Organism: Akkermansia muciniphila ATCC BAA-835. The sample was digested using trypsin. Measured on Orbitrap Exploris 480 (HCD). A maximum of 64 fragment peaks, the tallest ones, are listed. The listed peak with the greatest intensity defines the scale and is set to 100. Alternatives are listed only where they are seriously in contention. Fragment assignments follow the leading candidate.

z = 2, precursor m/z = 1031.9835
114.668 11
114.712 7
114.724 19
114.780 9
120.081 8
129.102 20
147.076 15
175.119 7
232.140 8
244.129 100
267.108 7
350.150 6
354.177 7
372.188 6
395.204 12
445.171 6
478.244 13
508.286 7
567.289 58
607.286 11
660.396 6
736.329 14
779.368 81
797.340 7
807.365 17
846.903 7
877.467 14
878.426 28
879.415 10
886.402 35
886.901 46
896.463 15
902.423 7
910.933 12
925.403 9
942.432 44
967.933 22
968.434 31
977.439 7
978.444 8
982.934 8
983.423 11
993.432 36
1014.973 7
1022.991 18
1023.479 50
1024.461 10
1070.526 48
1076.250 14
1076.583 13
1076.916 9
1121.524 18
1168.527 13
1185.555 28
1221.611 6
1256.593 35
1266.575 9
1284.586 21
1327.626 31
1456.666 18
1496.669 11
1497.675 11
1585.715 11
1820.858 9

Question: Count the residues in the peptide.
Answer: The peptide is 17 residues long.

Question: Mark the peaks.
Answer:
- y1 +R, 175.119
- y2 +G, 232.140
- y3 +Y, 395.204
- y5 +TA, 567.289
- y7 +PD, 779.368
- y8 +Y, 942.432
- y9 +K, 1070.526
- y10 +D, 1185.555
- y11 +A, 1256.593
- y12 +A, 1327.626
- y13 +E, 1456.666
- y14 +E, 1585.715
- y15 2+ +W, 886.402
- y16 2+ +Y, 967.933
- b3 +KYW, 478.244
- b4 +E, 607.286
- b5 +E, 736.329
- b6 +A, 807.365
- b8 +AD, 993.432
- b9 +K, 1121.524
- b10 +Y, 1284.586
- b12 +PD, 1496.669
- y8-NH3, 925.403
- y10-NH3, 1168.527
- b10-H2O, 1266.575
- internal DK, 244.129
- internal YW, 350.150
- internal WEE, 445.171
- y15 2+ isotope, 886.901
- y16 2+ isotope, 968.434
- b12 isotope, 1497.675

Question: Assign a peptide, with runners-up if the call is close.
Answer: KYWEEAADKYPDTAYGR, high, 99%

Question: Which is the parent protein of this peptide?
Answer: Tetratricopeptide repeat protein (Amuc_1744, B2UMK6), residues 174 to 190.